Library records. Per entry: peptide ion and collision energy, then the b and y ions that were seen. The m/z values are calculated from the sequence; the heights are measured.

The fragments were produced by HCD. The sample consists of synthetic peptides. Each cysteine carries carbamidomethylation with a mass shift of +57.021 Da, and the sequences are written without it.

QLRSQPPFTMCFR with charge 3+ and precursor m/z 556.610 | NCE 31
175.119 183 y_1
242.150 224 b_2
307.174 174 b_5²⁺
355.701 317 b_6²⁺
404.227 99 b_7²⁺
482.218 74 y_3
485.283 165 b_4
528.244 468 y_8²⁺
613.258 175 y_4
613.342 999 b_5
710.394 77 b_6
714.306 890 y_5
861.375 393 y_6
958.427 739 y_7

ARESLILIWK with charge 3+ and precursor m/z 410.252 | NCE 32
147.113 604 y_1
222.614 83 b_4²⁺
228.146 100 b_2
333.192 999 y_2
444.220 453 b_4
446.276 276 y_3
557.304 977 b_5
559.360 373 y_4
670.388 248 b_6

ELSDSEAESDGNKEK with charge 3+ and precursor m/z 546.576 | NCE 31
147.113 188 y_1
389.190 44 y_7²⁺
489.230 304 y_9²⁺
553.752 167 y_10²⁺
575.315 84 y_5
597.268 765 y_11²⁺
654.781 428 y_12²⁺
690.342 126 y_6
698.297 999 y_13²⁺
777.374 182 y_7
906.416 176 y_8
977.453 147 y_9

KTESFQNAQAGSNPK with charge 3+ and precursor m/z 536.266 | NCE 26
147.113 10 y_1
223.124 6 y_4²⁺
230.150 24 b_2
244.166 112 y_2
251.635 9 y_5²⁺
287.153 43 y_6²⁺
297.150 13 b_5²⁺
351.182 49 y_7²⁺
358.208 31 y_3
359.193 89 b_3
361.179 96 b_6²⁺
386.701 36 y_8²⁺
418.201 243 b_7²⁺
443.723 12 y_9²⁺
446.225 84 b_4
453.719 388 b_8²⁺
502.262 572 y_5
507.752 12 y_10²⁺
517.749 43 b_9²⁺
553.267 61 b_10²⁺
573.299 999 y_6
581.778 3 b_11²⁺
593.293 199 b_5
625.294 2 b_12²⁺
682.315 4 b_13²⁺
701.358 511 y_7
721.352 227 b_6
772.395 94 y_8
835.394 253 b_7
886.438 65 y_9
906.432 155 b_8
1034.490 30 b_9

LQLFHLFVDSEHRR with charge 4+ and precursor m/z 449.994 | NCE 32
166.114 4 y_2²⁺
175.119 190 y_1
234.643 243 y_3²⁺
242.150 188 b_2
299.164 4 y_4²⁺
320.184 18 b_5²⁺
331.220 15 y_2
342.680 737 y_5²⁺
355.234 24 b_3
400.194 68 y_6²⁺
432.558 603 y_10³⁺
449.728 173 y_7²⁺
468.279 59 y_3
481.581 155 y_11³⁺
519.276 94 y_12³⁺
523.262 803 y_8²⁺
561.962 13 y_13³⁺
579.804 999 y_9²⁺
597.322 3 y_4
648.334 509 y_10²⁺
684.354 63 y_5
721.868 329 y_11²⁺
752.445 5 b_6
778.410 31 y_12²⁺
799.381 17 y_6
898.449 10 y_7
1045.517 14 y_8
1158.601 4 y_9

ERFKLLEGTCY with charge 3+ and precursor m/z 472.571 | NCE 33
182.081 999 y_1
286.151 99 b_2
342.112 64 y_2
394.245 50 b_6²⁺
433.219 59 b_3
458.766 135 b_7²⁺
487.277 76 b_8²⁺
537.801 146 b_9²⁺
561.314 162 b_4
617.816 39 b_10²⁺
674.398 142 b_5
787.482 152 b_6
916.525 141 b_7
973.547 70 b_8
1074.594 49 b_9

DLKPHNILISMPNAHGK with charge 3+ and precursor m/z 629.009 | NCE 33
147.113 98 y_1
204.134 62 y_2
229.118 149 b_2
296.166 48 b_5²⁺
312.167 222 y_6²⁺
341.193 186 y_3
353.188 703 b_6²⁺
357.213 17 b_3
409.730 527 b_7²⁺
412.230 81 y_4
421.203 29 y_8²⁺
466.272 168 b_8²⁺
477.745 34 y_9²⁺
522.814 53 b_9²⁺
526.273 97 y_5
566.330 60 b_10²⁺
591.325 134 b_5
623.326 999 y_6
705.368 388 b_6
754.366 157 y_7
764.906 40 y_14²⁺
818.452 175 b_7
828.954 35 y_15²⁺
841.398 521 y_8
931.536 176 b_8
954.483 344 y_9
1044.620 37 b_9
1067.567 159 y_10
1131.652 31 b_10
1180.651 20 y_11